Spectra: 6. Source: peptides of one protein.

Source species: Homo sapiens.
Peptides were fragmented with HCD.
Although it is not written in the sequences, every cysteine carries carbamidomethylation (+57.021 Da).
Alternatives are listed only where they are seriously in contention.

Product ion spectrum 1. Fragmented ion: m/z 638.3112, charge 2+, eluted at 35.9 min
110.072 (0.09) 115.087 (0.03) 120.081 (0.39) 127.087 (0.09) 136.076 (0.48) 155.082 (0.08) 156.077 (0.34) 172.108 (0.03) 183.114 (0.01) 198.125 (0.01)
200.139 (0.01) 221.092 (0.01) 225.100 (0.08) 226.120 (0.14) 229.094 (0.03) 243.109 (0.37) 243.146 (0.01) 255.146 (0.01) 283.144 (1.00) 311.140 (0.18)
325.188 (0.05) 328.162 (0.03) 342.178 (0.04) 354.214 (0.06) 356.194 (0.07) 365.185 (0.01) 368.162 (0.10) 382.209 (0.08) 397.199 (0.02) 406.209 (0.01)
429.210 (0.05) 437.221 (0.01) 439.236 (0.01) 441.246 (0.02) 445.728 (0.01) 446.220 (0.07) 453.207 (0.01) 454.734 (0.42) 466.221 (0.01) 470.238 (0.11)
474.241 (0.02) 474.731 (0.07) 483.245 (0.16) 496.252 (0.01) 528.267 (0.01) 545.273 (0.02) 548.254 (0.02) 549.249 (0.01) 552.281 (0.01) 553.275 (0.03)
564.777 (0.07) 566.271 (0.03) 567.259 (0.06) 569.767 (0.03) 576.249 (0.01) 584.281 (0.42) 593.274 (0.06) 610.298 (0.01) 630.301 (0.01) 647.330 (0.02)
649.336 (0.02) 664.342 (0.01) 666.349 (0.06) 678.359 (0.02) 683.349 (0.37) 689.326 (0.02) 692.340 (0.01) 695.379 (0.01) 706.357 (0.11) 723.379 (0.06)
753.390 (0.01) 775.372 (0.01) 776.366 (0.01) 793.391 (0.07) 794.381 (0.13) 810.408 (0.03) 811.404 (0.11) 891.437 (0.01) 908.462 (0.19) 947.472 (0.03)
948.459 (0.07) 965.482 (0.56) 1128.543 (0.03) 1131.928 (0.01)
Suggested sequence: FYGPQVNNISH - very strong, 99%
Interpreted peaks:
y1	156.077
y2	243.109
y3	356.194
y4	470.238
y5	584.281
y6	683.349
y6^2	342.178
y7	811.404
y7^2	406.209
y8	908.462
y8^2	454.734
y9	965.482
y9^2	483.245
y10	1128.543
y10^2	564.777
b2	311.140
b3	368.162
b5	593.274
b6	692.340
y2-H2O	225.100
y4-NH3	453.207
y5-H2O	566.271
y5-NH3	567.259
y7-H2O	793.391
y7-NH3	794.381
y7-H2O^2	397.199
y8-NH3	891.437
y8-H2O^2	445.728
y8-NH3^2	446.220
y9-H2O	947.472
y9-NH3	948.459
y9-H2O^2	474.241
y9-NH3^2	474.731
b5-NH3	576.249
a2	283.144
int GP-CO	127.087
int GP	155.082
int PQ-CO	198.125
int YG	221.092
int PQ	226.120
int NN	229.094
int PQV	325.188
int VNN	328.162
int GPQV	382.209
int NNIS	429.210
int VNNI	441.246
int PQVNN	553.275
immonium H	110.072
immonium F	120.081
immonium Y	136.076

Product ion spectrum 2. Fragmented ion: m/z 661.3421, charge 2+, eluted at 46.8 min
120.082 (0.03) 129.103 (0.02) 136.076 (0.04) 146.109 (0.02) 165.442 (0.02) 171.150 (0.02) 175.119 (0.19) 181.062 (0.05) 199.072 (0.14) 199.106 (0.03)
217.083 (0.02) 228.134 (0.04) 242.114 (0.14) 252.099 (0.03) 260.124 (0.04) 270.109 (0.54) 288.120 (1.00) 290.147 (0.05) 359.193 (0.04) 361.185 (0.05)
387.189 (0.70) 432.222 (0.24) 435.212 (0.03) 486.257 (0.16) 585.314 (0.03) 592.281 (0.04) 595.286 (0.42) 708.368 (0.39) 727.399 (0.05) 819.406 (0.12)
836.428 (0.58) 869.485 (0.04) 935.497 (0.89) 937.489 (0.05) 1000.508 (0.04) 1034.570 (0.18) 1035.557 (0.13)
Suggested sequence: (+42.01)-SSAVVQLYAADR - very strong, 99%
Interpreted peaks:
y1	175.119
y2	290.147
y3	361.185
y4	432.222
y5	595.286
y6	708.368
y7	836.428
y8	935.497
y9	1034.570
b2	217.083
b3	288.120
b4	387.189
b5	486.257
b7	727.399
y7-NH3	819.406
b2-H2O	199.072
b3-H2O	270.109
a3	260.124
a4	359.193
int VQ	228.134
immonium Y	136.076

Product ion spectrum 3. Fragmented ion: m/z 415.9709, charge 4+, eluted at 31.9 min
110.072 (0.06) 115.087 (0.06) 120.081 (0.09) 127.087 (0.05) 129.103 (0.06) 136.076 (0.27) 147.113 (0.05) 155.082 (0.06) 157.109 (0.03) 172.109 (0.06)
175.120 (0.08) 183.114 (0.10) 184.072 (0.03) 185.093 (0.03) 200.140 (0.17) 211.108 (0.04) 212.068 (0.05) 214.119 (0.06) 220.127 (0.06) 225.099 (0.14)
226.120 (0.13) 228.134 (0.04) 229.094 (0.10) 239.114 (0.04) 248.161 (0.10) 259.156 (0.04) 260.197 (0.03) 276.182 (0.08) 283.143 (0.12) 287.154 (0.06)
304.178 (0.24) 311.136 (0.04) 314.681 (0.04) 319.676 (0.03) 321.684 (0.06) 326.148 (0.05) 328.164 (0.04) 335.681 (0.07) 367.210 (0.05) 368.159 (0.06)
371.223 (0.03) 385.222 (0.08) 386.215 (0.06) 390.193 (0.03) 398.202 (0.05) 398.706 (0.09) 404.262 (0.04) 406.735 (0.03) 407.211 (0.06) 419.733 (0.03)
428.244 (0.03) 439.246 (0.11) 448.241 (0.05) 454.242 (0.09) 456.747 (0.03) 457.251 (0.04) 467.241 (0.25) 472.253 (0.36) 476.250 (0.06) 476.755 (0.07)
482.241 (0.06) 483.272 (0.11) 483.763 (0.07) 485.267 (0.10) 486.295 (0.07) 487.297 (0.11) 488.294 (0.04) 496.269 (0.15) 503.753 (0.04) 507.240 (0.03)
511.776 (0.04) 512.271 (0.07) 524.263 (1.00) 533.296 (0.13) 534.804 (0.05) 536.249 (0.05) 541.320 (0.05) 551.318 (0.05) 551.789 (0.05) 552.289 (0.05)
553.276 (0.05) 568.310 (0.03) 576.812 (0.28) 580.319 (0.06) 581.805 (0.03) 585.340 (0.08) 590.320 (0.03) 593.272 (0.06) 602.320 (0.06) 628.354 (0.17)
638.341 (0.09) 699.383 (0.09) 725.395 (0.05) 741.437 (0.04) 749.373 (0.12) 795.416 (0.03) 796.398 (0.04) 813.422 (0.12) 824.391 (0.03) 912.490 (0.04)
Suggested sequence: RFYGPQVNNISHTK - very strong, 99%
Interpreted peaks:
y1	147.113
y2	248.161
y3	385.222
y4	472.253
y5	585.340
y6	699.383
y7	813.422
y7^2	407.211
y8	912.490
y8^2	456.747
b2	304.178
b3	467.241
b4	524.263
b6	749.373
y1-H2O	129.103
y3-H2O	367.210
y4-H2O	454.242
y5-NH3	568.310
y7-H2O	795.416
y7-NH3	796.398
y7-NH3^2	398.706
y8-NH3^2	448.241
y9-H2O^2	511.776
y9-NH3^2	512.271
b2-NH3	287.154
b4-NH3	507.240
a2	276.182
a3	439.246
a4	496.269
int GP-CO	127.087
int GP	155.082
int QV-CO	200.140
int VN	214.119
int SH	225.099
int PQ	226.120
int QV	228.134
int NN	229.094
int HT	239.114
int GPQ	283.143
int SHT	326.148
int VNN	328.164
int FYG	368.159
int PQVNN	553.276
immonium H	110.072
immonium F	120.081
immonium Y	136.076
y8^2 isotope	457.251

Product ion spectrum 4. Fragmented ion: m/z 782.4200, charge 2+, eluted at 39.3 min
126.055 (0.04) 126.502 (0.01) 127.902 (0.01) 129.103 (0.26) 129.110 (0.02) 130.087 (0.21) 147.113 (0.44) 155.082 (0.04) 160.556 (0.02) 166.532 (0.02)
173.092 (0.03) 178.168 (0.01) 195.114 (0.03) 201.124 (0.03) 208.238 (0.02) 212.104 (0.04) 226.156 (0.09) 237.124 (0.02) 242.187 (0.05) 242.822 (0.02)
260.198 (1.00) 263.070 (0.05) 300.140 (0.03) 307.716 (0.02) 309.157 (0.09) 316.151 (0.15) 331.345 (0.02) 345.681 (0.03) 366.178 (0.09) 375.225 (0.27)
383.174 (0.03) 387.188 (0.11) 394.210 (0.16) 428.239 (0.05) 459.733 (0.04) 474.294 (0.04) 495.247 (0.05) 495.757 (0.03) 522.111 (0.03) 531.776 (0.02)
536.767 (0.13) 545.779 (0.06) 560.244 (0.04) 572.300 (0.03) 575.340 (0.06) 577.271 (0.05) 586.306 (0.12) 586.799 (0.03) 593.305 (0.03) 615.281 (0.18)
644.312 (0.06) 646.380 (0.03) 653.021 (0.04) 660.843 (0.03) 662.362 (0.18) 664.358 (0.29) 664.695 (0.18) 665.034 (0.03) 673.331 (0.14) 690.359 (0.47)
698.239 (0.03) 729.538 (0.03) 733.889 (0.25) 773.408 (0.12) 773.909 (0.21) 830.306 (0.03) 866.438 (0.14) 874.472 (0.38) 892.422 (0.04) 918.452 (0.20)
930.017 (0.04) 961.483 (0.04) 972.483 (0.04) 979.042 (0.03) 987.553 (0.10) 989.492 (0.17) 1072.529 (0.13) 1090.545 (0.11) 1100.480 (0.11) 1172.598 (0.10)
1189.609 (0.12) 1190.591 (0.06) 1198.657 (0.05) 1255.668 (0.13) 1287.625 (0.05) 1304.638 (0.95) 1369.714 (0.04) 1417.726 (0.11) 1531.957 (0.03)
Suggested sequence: PPNGPNLPMATVDIK - very strong, 99%
Interpreted peaks:
y1	147.113
y2	260.198
y3	375.225
y4	474.294
y5	575.340
y6	646.380
y8	874.472
y9	987.553
y11	1198.657
y12	1255.668
y13	1369.714
y14^2	733.889
b2	195.114
b3	309.157
b4	366.178
b6	577.271
b7	690.359
b9	918.452
b10	989.492
b11	1090.545
b12	1189.609
b13	1304.638
b14	1417.726
y1-H2O	129.103
y1-NH3	130.087
y2-H2O	242.187
b6-NH3	560.244
b7-NH3	673.331
b11-H2O	1072.529
a7	662.362
p-H2O^2	773.408
p-NH3^2	773.909
int GP	155.082
int AT	173.092
int TV	201.124
int PN	212.104
int PMA	300.140
int TVD	316.151
int ATVD	387.188
int PNGPNL	593.305
int PMATVD	615.281

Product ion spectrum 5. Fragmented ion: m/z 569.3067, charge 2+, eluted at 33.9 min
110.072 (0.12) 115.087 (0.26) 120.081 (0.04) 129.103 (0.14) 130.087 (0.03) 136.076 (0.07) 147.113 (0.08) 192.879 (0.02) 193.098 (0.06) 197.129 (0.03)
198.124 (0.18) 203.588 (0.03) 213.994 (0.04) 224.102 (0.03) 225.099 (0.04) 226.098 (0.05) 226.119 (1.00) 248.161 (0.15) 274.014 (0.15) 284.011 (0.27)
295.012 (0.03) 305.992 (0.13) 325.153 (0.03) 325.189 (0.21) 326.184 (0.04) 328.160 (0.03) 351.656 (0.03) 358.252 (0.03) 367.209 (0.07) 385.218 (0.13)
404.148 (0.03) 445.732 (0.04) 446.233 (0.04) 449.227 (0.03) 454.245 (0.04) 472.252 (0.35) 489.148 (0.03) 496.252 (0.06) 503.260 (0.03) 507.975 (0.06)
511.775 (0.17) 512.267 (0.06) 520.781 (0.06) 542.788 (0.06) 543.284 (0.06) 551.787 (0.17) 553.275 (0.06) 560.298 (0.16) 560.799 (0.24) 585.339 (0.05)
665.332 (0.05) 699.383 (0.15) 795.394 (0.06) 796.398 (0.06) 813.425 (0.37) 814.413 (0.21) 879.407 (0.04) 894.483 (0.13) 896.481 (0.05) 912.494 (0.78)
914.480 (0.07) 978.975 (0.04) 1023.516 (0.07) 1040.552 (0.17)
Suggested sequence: PQVNNISHTK - very strong, 99%
Interpreted peaks:
y1	147.113
y2	248.161
y3	385.218
y4	472.252
y5	585.339
y6	699.383
y7	813.425
y8	912.494
y9	1040.552
y9^2	520.781
b2	226.119
b3	325.189
b5	553.275
b8^2	445.732
b9^2	496.252
y1-H2O	129.103
y1-NH3	130.087
y3-H2O	367.209
y4-H2O	454.245
y7-NH3	796.398
y8-H2O	894.483
y9-NH3	1023.516
y9-H2O^2	511.775
y9-NH3^2	512.267
a2	198.124
p-H2O^2	560.298
p-NH3^2	560.799
int SH	225.099
int VNN	328.160
immonium H	110.072
b8^2 isotope	446.233

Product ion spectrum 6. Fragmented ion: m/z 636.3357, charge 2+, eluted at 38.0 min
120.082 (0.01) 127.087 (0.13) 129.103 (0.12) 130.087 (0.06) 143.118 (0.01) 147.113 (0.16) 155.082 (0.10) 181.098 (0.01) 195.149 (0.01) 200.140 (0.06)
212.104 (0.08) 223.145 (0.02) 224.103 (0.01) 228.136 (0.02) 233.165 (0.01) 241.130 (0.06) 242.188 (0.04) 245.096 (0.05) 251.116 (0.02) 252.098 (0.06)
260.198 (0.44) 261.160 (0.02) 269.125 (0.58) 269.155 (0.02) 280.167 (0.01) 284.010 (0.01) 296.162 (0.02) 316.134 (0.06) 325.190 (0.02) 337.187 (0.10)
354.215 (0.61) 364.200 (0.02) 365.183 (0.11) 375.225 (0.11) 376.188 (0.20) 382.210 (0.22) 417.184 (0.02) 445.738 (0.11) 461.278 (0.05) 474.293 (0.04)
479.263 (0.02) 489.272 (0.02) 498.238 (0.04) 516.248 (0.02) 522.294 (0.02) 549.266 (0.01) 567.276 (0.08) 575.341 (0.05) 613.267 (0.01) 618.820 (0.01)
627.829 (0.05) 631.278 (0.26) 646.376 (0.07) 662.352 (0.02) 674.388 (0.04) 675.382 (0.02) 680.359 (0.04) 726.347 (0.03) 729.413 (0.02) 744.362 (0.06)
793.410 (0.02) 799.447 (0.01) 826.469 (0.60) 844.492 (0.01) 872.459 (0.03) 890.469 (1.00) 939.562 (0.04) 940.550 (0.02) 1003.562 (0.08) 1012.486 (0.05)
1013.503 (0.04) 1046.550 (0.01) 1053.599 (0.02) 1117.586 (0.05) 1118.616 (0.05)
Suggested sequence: GPNLPM(+15.99)ATVDIK - very strong, 99%
Interpreted peaks:
y1	147.113
y2	260.198
y3	375.225
y4	474.293
y5	575.341
y6	646.376
y7	793.410
y8	890.469
y8^2	445.738
y9	1003.562
y10	1117.586
b2	155.082
b3	269.125
b4	382.210
b5	479.263
b10	1012.486
y1-H2O	129.103
y1-NH3	130.087
y2-H2O	242.188
y7-CH4SO	729.413
y8-CH4SO	826.469
y8-H2O	872.459
y10-CH4SO	1053.599
b3-H2O	251.116
b3-NH3	252.098
b4-H2O	364.200
b4-NH3	365.183
a2	127.087
a3	241.130
a4	354.215
p-NH3^2	627.829
int NL-CO	200.140
int PN	212.104
int NL	228.136
int PM(+15.99)	245.096
int PM(+15.99)A	316.134
int PNL	325.190
int PM(+15.99)AT	417.184
int PM(+15.99)ATV	516.248
int PM(+15.99)ATVD	631.278

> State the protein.
Actin nucleation-promoting factor WASL (WASL, O00401).

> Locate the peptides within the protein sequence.
SSAVVQLYAADR (42-53), PPNGPNLPMATVDIK (151-165), GPNLPMATVDIK (154-165), RFYGPQVNNISHTK (173-186), FYGPQVNNISH (174-184), PQVNNISHTK (177-186).

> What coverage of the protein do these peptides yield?
41 of the 505 residues, or 8%.